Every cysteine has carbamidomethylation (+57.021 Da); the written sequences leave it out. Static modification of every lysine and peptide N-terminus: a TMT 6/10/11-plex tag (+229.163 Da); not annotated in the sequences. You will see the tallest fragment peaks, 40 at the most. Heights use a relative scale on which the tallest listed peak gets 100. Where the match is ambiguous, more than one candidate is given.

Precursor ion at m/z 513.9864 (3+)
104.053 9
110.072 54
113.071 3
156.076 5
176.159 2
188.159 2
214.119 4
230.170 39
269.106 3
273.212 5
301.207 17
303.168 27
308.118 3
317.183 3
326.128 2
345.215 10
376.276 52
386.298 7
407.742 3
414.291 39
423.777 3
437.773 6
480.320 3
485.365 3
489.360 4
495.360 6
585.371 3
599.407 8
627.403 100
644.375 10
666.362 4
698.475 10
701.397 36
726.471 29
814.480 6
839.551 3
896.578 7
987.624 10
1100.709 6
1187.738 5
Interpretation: AIVNVIGMHK, 0.99
PTMs: only the fixed ones
Calculated monoisotopic mass: 1538.9372 Da
Precursor error: +0.1 ppm
Cleavages seen: 7 of 9
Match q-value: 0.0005
Source protein: Splicing factor 3B subunit 1 (SF3B1, O75533)
Protein positions: 999-1008
Labelled peaks:
104.053 9 Imm-M
110.072 54 Imm-H
113.071 3 unassigned
156.076 5 unassigned
176.159 2 unassigned
188.159 2 unassigned
214.119 4 int VN
230.170 39 intact tag
269.106 3 int MH
273.212 5 a1
301.207 17 b1
303.168 27 unassigned
308.118 3 unassigned
317.183 3 unassigned
326.128 2 int GMH
345.215 10 unassigned
376.276 52 y1
386.298 7 a2
407.742 3 y5^2
414.291 39 b2
423.777 3 unassigned
437.773 6 unassigned
480.320 3 unassigned
485.365 3 a3
489.360 4 unassigned
495.360 6 unassigned
585.371 3 unassigned
599.407 8 a4
627.403 100 b4
644.375 10 y3
666.362 4 unassigned
698.475 10 a5
701.397 36 y4
726.471 29 b5
814.480 6 y5
839.551 3 b6
896.578 7 b7
987.624 10 unassigned
1100.709 6 unassigned
1187.738 5 unassigned

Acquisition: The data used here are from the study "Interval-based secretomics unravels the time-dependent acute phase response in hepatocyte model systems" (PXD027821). organism=Homo sapiens. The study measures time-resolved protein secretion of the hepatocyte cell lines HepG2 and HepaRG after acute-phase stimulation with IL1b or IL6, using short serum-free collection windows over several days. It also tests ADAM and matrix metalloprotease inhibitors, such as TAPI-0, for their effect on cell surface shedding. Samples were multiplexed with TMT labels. Experimental condition: material: secretome (cell culture supernatant). Digestion was done with trypsin. The peptides were measured on Q Exactive.